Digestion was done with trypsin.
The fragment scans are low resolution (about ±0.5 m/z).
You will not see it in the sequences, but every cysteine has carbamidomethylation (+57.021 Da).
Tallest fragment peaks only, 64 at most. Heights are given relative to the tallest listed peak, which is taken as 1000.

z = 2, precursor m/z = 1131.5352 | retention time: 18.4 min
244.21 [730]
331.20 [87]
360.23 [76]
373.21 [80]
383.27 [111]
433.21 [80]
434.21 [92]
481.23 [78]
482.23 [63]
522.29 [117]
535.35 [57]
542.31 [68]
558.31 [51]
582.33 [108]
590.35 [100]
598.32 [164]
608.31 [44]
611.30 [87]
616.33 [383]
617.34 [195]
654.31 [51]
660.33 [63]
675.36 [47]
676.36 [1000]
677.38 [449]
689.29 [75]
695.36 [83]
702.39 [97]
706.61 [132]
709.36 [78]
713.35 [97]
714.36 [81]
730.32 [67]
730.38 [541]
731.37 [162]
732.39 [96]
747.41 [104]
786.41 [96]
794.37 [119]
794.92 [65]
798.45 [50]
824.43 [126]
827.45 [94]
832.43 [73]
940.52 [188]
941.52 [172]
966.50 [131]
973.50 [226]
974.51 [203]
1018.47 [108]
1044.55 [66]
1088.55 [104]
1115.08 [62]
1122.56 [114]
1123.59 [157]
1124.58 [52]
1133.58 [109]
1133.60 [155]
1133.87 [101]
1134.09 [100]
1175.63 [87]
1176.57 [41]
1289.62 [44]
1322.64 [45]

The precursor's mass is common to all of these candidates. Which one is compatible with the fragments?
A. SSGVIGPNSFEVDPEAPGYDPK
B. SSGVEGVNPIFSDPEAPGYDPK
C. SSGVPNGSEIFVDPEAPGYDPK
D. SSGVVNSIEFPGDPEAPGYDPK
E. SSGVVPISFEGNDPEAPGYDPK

The answer is B. Matched fragment ions of the b and y series: 13 for A, 16 for B, 12 for C, 11 for D and 10 for E.

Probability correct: 99%
Fragment assignments:
mz,ion
676.36,y6
244.21,y2
730.38,b8
677.38,y6 13C
616.33,b7
973.50,y9
617.34,b7 13C
940.52,b10
598.32,b7-H2O
731.37,b8 13C
966.50,y18^2
522.29,y4
1122.56,prec-H2O^2
747.41,y7
1088.55,y10
702.39,a8
713.35,b8-NH3
827.45,b9
331.20,b4
1175.63,y11
709.36,y13-H2O^2
1044.55,y20^2
1322.64,y12
1289.62,b13
1176.57,y11 13C